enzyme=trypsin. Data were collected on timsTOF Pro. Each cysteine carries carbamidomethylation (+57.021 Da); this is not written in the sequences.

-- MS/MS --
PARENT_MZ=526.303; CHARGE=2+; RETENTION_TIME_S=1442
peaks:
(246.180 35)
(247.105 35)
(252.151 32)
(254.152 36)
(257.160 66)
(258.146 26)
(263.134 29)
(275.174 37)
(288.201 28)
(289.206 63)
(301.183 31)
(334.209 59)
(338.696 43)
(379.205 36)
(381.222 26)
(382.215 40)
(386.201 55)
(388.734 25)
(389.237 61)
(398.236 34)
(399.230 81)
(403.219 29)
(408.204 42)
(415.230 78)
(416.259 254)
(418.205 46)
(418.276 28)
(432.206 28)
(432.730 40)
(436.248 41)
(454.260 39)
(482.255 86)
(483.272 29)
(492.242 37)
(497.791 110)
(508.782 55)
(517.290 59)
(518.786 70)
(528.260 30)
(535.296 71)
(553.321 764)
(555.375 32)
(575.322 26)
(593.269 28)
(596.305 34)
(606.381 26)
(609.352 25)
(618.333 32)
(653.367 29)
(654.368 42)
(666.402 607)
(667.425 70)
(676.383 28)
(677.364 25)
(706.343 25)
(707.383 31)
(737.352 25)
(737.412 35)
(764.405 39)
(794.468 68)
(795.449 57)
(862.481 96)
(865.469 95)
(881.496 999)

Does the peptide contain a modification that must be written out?
No modifications to list.

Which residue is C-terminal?
Arginine (R).

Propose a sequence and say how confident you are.
GLSQLHQLR
Chance of being right: 99%

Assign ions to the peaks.
b3: 258.146
y2: 288.201
int. QLH: 379.205
b4: 386.201
y3-NH3: 399.230
y3: 416.259
y7-NH3(2+): 432.730
b5-NH3: 482.255
y8(2+): 497.791
parent-H2O(2+): 517.290
y4: 553.321
b6-H2O: 618.333
y5: 666.402
b7: 764.405
y6: 794.468
y7: 881.496

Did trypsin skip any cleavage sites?
There are none.